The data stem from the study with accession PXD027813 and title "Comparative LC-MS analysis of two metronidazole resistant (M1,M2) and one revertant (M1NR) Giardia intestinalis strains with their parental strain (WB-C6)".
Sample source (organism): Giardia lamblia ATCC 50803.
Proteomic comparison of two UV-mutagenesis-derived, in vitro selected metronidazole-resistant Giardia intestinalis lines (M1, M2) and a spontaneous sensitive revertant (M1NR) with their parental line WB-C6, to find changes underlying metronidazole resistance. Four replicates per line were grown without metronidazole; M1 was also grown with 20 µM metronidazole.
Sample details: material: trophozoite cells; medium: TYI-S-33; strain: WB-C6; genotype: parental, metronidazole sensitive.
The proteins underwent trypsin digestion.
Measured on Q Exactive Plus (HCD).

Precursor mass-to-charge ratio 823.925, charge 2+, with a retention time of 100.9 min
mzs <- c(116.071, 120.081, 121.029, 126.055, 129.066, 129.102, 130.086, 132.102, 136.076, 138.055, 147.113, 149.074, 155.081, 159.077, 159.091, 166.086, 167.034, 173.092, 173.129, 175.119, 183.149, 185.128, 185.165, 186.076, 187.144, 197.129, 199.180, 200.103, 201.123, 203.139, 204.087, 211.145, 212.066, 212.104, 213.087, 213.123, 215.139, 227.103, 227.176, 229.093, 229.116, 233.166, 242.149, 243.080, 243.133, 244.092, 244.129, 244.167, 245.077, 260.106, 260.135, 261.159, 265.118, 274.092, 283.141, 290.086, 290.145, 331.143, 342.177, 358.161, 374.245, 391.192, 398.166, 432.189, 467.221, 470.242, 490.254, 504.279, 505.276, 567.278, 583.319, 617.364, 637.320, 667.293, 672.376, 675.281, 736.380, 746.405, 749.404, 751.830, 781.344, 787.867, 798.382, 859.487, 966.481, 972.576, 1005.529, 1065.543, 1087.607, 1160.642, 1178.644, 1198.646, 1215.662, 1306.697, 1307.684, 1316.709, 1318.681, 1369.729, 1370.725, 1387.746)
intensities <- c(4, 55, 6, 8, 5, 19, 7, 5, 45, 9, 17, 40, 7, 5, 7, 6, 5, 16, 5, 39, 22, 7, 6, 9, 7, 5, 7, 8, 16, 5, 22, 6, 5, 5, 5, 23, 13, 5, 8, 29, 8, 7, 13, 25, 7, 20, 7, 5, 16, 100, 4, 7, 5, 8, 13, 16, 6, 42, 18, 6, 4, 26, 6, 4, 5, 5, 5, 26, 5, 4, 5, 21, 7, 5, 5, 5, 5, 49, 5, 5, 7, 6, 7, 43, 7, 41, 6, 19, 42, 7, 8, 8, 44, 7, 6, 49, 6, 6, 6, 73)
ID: MQATQDLIEIITDR, probability 0.99
Formula: C69H119N19O25S | Explained intensity: 52% | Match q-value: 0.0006 | From protein: Ribosomal protein S14 (GL50803_007878, E2RU83) | Residues: 69-82 | Organism: Giardia intestinalis | Observed mass: 1645.835 Da | Termini: one end was not made by the enzyme | Residues whose order the peaks leave open: M1-Q2
Peaks accounted for: y1 at 175.119, y2 at 290.145, y3 at 391.192, y4 at 504.279, y5 at 617.364, y6 at 746.405, y7 at 859.487, y8 at 972.576, y9 at 1087.607, y10 at 1215.662, y11 at 1316.709, y12 at 1387.746, b2 at 260.106, b3 at 331.143, b4 at 432.189, b6 at 675.281, y10-NH3 at 1198.646, y12-H2O at 1369.729, y12-NH3 at 1370.725, y13-H2O^2 at 749.404, b2-NH3 at 243.080, AT-H2O internal at 155.081, AT internal at 173.092, IT-CO internal at 187.144, IT-H2O internal at 197.129, LI-CO internal at 199.180, QA internal at 200.103, IT internal at 215.139, LI internal at 227.176, IE internal at 243.133, QD internal at 244.092